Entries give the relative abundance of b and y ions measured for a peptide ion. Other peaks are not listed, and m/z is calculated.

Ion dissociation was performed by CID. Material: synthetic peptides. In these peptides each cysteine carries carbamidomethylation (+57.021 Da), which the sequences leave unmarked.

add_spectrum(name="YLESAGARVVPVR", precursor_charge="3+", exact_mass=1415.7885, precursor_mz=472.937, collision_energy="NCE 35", msms={
    175.119: (1, "y1+"),
    186.124: (1, "y3++"),
    235.658: (1, "y4++"),
    274.187: (1, "y2+"),
    277.155: (9, "b2+"),
    285.192: (1, "y5++"),
    363.243: (1, "y6++"),
    371.240: (2, "y3+"),
    398.761: (1, "y7++"),
    406.197: (2, "b3+"),
    424.717: (1, "b8++"),
    427.272: (3, "y8++"),
    462.791: (3, "y9++"),
    470.309: (1, "y4+"),
    493.229: (1, "b4+"),
    506.307: (9, "y10++"),
    523.785: (2, "b10++"),
    564.266: (1, "b5+"),
    569.377: (1, "y5+"),
    570.828: (100, "y11++"),
    621.288: (1, "b6+"),
    621.846: (1, "b12++"),
    627.370: (10, "y12++"),
    692.325: (1, "b7+"),
    848.426: (1, "b8+"),
    947.495: (1, "b9+"),
    1046.563: (1, "b10+")
})

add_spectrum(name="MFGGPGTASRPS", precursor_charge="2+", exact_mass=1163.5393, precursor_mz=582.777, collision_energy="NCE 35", msms={
    203.103: (15, "y2+"),
    279.116: (22, "b2+"),
    336.138: (12, "b3+"),
    338.175: (1, "y7++"),
    359.204: (9, "y3+"),
    386.701: (17, "y8++"),
    393.159: (19, "b4+"),
    415.212: (7, "y9++"),
    443.723: (18, "y10++"),
    446.236: (28, "y4+"),
    481.729: (5, "b10++"),
    490.212: (1, "b5+"),
    517.257: (69, "y11++"),
    517.273: (69, "y5+"),
    530.256: (11, "b11++"),
    547.233: (7, "b6+"),
    618.321: (12, "y6+"),
    648.281: (11, "b7+"),
    675.342: (7, "y7+"),
    719.318: (6, "b8+"),
    772.395: (78, "y8+"),
    806.350: (3, "b9+"),
    829.416: (20, "y9+"),
    886.438: (100, "y10+"),
    962.451: (42, "b10+"),
    1033.506: (7, "y11+"),
    1059.504: (1, "b11+")
})

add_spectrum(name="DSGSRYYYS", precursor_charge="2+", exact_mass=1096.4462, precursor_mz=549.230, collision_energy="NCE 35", msms={
    203.066: (2, "b2+"),
    252.114: (2, "b5++"),
    260.088: (1, "b3+"),
    269.113: (22, "y2+"),
    347.120: (1, "b4+"),
    376.174: (1, "y5++"),
    415.177: (4, "b7++"),
    432.177: (5, "y3+"),
    448.201: (3, "y7++"),
    491.717: (9, "y8++"),
    496.709: (100, "b8++"),
    503.221: (8, "b5+"),
    595.240: (5, "y4+"),
    666.284: (11, "b6+"),
    751.341: (3, "y5+"),
    829.348: (59, "b7+"),
    838.373: (3, "y6+"),
    895.394: (6, "y7+"),
    982.427: (1, "y8+"),
    992.411: (25, "b8+")
})

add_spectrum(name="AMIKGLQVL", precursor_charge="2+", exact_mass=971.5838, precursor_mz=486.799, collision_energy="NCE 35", msms={
    203.085: (14, "b2+"),
    231.170: (28, "y2+"),
    251.146: (1, "b5++"),
    316.169: (13, "b3+"),
    329.218: (1, "y6++"),
    359.229: (15, "y3+"),
    371.718: (17, "b7++"),
    385.760: (8, "y7++"),
    421.252: (100, "b8++"),
    444.264: (12, "b4+"),
    451.281: (6, "y8++"),
    472.313: (4, "y4+"),
    501.285: (1, "b5+"),
    529.334: (9, "y5+"),
    614.369: (23, "b6+"),
    657.429: (17, "y6+"),
    742.428: (78, "b7+"),
    770.513: (37, "y7+"),
    841.496: (60, "b8+"),
    901.554: (1, "y8+")
})

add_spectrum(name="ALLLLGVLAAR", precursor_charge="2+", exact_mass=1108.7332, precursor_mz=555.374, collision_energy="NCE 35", msms={
    175.119: (3, "y1+"),
    185.128: (5, "b2+"),
    246.156: (25, "y2+"),
    265.176: (1, "y5++"),
    298.213: (13, "b3+"),
    317.193: (53, "y3+"),
    350.229: (1, "y7++"),
    406.771: (1, "y8++"),
    411.297: (25, "b4+"),
    430.277: (30, "y4+"),
    463.313: (7, "y9++"),
    519.855: (2, "y10++"),
    524.381: (82, "b5+"),
    529.346: (18, "y5+"),
    581.402: (12, "b6+"),
    586.367: (100, "y6+"),
    680.471: (26, "b7+"),
    699.451: (29, "y7+"),
    793.555: (55, "b8+"),
    812.535: (13, "y8+"),
    864.592: (39, "b9+"),
    925.619: (8, "y9+"),
    935.629: (8, "b10+")
})

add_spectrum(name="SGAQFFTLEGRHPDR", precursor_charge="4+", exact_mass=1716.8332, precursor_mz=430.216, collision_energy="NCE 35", msms={
    145.061: (9, "b2+"),
    175.119: (5, "y1+"),
    194.103: (4, "y3++"),
    216.098: (8, "b3+"),
    227.458: (1, "y5+++"),
    246.465: (2, "y6+++"),
    262.632: (1, "y4++"),
    289.479: (1, "y7+++"),
    290.146: (1, "y2+"),
    327.174: (8, "y8+++"),
    340.683: (1, "y5++"),
    344.156: (7, "b4+"),
    360.856: (12, "y9+++"),
    369.194: (14, "y6++"),
    387.199: (4, "y3+"),
    409.879: (17, "y10+++"),
    433.715: (1, "y7++"),
    444.555: (2, "b12+++"),
    458.902: (36, "y11+++"),
    476.905: (1, "b13+++"),
    490.257: (34, "y8++"),
    491.225: (27, "b5+"),
    501.588: (36, "y12+++"),
    515.248: (2, "b14+++"),
    524.258: (2, "y4+"),
    525.267: (100, "y13+++"),
    540.781: (34, "y9++"),
    544.274: (61, "y14+++"),
    614.315: (7, "y10++"),
    638.293: (4, "b6+"),
    666.328: (3, "b12++"),
    687.849: (27, "y11++"),
    739.341: (2, "b7+"),
    751.879: (1, "y12++"),
    852.425: (1, "b8+"),
    981.468: (1, "b9+")
})

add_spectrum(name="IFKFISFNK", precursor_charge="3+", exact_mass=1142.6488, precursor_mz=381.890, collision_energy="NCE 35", msms={
    131.081: (1, "y2++"),
    147.113: (1, "y1+"),
    195.131: (1, "b3++"),
    204.616: (1, "y3++"),
    248.132: (3, "y4++"),
    261.156: (5, "y2+"),
    261.160: (5, "b2+"),
    268.665: (1, "b4++"),
    304.674: (1, "y5++"),
    325.207: (2, "b5++"),
    368.723: (1, "b6++"),
    389.255: (1, "b3+"),
    408.224: (5, "y3+"),
    442.255: (20, "y7++"),
    442.257: (20, "b7++"),
    495.256: (19, "y4+"),
    499.279: (2, "b8++"),
    515.790: (100, "y8++"),
    536.323: (88, "b4+"),
    608.340: (2, "y5+"),
    649.407: (8, "b5+"),
    736.439: (1, "b6+"),
    755.409: (5, "y6+"),
    883.504: (1, "y7+"),
    883.508: (1, "b7+")
})

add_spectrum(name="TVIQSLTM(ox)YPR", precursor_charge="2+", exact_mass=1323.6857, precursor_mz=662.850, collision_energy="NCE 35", msms={
    201.123: (5, "b2+"),
    272.172: (19, "y2+"),
    314.207: (8, "b3+"),
    342.163: (1, "y5++"),
    435.235: (36, "y3+"),
    442.221: (11, "y7++"),
    442.266: (11, "b4+"),
    506.250: (15, "y8++"),
    529.298: (7, "b5+"),
    562.792: (100, "y9++"),
    582.270: (19, "y4+"),
    612.326: (2, "y10++"),
    642.382: (17, "b6+"),
    683.318: (53, "y5+"),
    743.430: (4, "b7+"),
    796.402: (17, "y6+"),
    883.434: (54, "y7+"),
    890.465: (18, "b8+"),
    1011.493: (29, "y8+"),
    1053.529: (21, "b9+"),
    1124.577: (11, "y9+"),
    1150.581: (2, "b10+"),
    1223.645: (1, "y10+")
})

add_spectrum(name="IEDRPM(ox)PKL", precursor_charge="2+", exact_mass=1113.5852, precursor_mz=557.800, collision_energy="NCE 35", msms={
    243.134: (13, "b2+"),
    260.197: (5, "y2+"),
    301.173: (1, "y5++"),
    306.161: (1, "b5++"),
    357.250: (24, "y3+"),
    358.161: (17, "b3+"),
    379.223: (29, "y6++"),
    379.679: (29, "b6++"),
    428.205: (6, "b7++"),
    436.737: (83, "y7++"),
    492.253: (51, "b8++"),
    501.258: (89, "y8++"),
    504.285: (2, "y4+"),
    514.262: (22, "b4+"),
    601.338: (9, "y5+"),
    611.315: (3, "b5+"),
    757.439: (15, "y6+"),
    758.350: (100, "b6+"),
    855.403: (6, "b7+"),
    872.466: (16, "y7+"),
    983.498: (3, "b8+"),
    1001.508: (4, "y8+")
})